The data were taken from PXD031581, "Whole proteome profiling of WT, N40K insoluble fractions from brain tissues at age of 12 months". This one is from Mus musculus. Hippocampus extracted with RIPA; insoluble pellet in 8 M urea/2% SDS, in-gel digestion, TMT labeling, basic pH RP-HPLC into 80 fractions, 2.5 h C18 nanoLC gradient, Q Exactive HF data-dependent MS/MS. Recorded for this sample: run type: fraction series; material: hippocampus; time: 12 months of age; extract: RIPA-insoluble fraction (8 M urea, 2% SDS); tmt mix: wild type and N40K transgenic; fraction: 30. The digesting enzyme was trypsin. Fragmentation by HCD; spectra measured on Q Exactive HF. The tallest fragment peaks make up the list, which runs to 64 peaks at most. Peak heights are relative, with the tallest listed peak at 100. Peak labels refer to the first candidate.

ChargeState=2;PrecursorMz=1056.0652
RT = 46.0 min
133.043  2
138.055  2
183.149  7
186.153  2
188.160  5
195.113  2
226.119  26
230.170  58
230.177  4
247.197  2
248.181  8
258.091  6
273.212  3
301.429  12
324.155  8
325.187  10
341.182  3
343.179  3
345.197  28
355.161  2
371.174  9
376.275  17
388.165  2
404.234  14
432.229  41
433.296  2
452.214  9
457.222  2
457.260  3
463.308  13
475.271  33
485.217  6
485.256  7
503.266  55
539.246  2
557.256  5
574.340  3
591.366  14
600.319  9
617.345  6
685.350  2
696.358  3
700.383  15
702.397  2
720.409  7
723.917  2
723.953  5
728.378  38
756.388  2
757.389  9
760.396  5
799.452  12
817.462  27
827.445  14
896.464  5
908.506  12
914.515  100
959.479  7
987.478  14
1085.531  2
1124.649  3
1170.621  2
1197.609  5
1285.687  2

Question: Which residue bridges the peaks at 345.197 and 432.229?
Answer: The distance between the peaks is 87.032, which fits the residue mass of serine (S), 87.032.

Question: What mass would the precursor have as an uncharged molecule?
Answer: Computed: 2110.116 Da. Method: (m/z − 1.00728) × 2.

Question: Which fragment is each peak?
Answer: y1 +K[+229.1629] = 376.275, y2 +S = 463.308, y3 +Q = 591.366, y4 +E = 720.409, y5 +P = 817.462, y6 +P = 914.515, y8 +PI = 1124.649, b1 +[+229.1629]-D = 345.197, b2 +S = 432.229, b3 +A = 503.266, b4 +P = 600.319, b5 +Q = 728.378, b6 +V = 827.445, b7 +C[+57.0215] = 987.478, b9 +PI = 1197.609, y3-17 = 574.340, y4-18 = 702.397, y5-18 = 799.452, b3-18 = 485.256, a2 = 404.234, a3 = 475.271, a5 = 700.383, a7 = 959.479, int PP = 195.113, int PQ = 226.119, int C[+57.0215]P = 258.091, int PPE = 324.155, int PQV = 325.187, int PEQ = 355.161, int C[+57.0215]PI = 371.174, int QVC[+57.0215] = 388.165, int PPEQ = 452.214, int PQVC[+57.0215] = 485.217, int PPEQS = 539.246, imm(C(cam)) = 133.043, tag ion = 230.170

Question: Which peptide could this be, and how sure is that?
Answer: [+229.1629]-DSAPQVC[+57.0215]PIPPEQSK[+229.1629]
Confidence: near certain, 99%

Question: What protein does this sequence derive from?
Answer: Serine/threonine-protein kinase MRCK beta (Cdc42bpb, Q7TT50), residues 1070 to 1084.

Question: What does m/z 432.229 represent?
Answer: The peak at m/z 432.229 comes from b2, that is, the first 2 residues (DS), charge 1+.

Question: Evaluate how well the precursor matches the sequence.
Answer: By calculation the m/z is 1056.0640, which means an error of +1.1 ppm.

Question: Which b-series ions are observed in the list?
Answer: b1, b2, b3, b4, b5, b6, b7 and b9.